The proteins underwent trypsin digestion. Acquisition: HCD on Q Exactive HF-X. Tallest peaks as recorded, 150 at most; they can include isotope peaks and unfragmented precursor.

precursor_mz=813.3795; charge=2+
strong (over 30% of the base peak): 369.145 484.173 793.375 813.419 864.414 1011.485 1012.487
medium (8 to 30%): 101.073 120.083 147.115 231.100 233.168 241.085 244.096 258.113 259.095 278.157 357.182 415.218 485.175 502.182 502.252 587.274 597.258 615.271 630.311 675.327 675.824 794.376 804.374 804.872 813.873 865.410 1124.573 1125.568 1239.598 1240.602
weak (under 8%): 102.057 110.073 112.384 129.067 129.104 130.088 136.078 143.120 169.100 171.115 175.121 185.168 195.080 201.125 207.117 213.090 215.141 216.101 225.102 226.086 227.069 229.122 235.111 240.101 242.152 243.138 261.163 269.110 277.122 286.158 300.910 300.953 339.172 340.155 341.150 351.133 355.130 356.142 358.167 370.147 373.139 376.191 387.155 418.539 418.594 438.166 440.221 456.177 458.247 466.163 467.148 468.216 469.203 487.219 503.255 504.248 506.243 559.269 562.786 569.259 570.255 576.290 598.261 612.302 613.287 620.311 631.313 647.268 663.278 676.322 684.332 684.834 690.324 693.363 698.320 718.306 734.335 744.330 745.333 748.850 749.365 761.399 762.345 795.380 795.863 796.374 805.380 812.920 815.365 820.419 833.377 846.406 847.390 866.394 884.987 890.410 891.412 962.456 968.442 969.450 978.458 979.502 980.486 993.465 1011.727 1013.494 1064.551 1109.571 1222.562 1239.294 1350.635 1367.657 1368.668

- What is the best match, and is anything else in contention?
  EEQDLFAYQSHMK, secure, 99%

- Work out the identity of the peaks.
  147.115: y(1)
278.157: y(2)
415.218: y(3)
502.252: y(4)
630.311: y(5)
793.375: y(6)
864.414: y(7)
1011.485: y(8)
506.243: y(8) 2+
1124.573: y(9)
562.786: y(9) 2+
1239.598: y(10)
1367.657: y(11)
684.332: y(11) 2+
748.850: y(12) 2+
259.095: b(2)
387.155: b(3)
502.182: b(4)
615.271: b(5)
762.345: b(6)
833.377: b(7)
129.104: y(1)-H2O
130.088: y(1)-NH3
612.302: y(5)-H2O
613.287: y(5)-NH3
846.406: y(7)-H2O
847.390: y(7)-NH3
993.465: y(8)-H2O
1222.562: y(10)-NH3
1350.635: y(11)-NH3
675.327: y(11)-H2O 2+
675.824: y(11)-NH3 2+
241.085: b(2)-H2O
369.145: b(3)-H2O
484.173: b(4)-H2O
597.258: b(5)-H2O
744.330: b(6)-H2O
815.365: b(7)-H2O
102.057: a(1)
231.100: a(2)
587.274: a(5)
805.380: a(7)
804.374: p-H2O 2+
201.125: DL-CO internal
207.117: AY-CO internal
216.101: QS internal
225.102: SH internal
229.122: DL internal
233.168: LF-CO internal
235.111: AY internal
240.101: EQ-H2O internal
244.096: QD internal
258.113: EQ internal
261.163: LF internal
269.110: HM internal
355.130: EQD-H2O internal
356.142: SHM internal
357.182: QDL internal
373.139: EQD internal
376.191: DLF internal
504.248: QDLF internal
101.073: Q immonium
110.073: H immonium
120.083: F immonium
136.078: Y immonium
370.147: b(3)-H2O iso1
485.175: b(4)-H2O iso1
503.255: y(4) iso1
598.261: b(5)-H2O iso1
631.313: y(5) iso1
676.322: y(11)-NH3 2+ iso1
684.834: y(11) 2+ iso1
745.333: b(6)-H2O iso1
794.376: y(6) iso1
795.380: y(6) iso2
804.872: p-H2O 2+ iso1
865.410: y(7) iso1
1012.487: y(8) iso1
1013.494: y(8) iso2
1125.568: y(9) iso1
1240.602: y(10) iso1
1368.668: y(11) iso1

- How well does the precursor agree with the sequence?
  The mass error is +15.5 ppm, as the calculated m/z is 813.3669.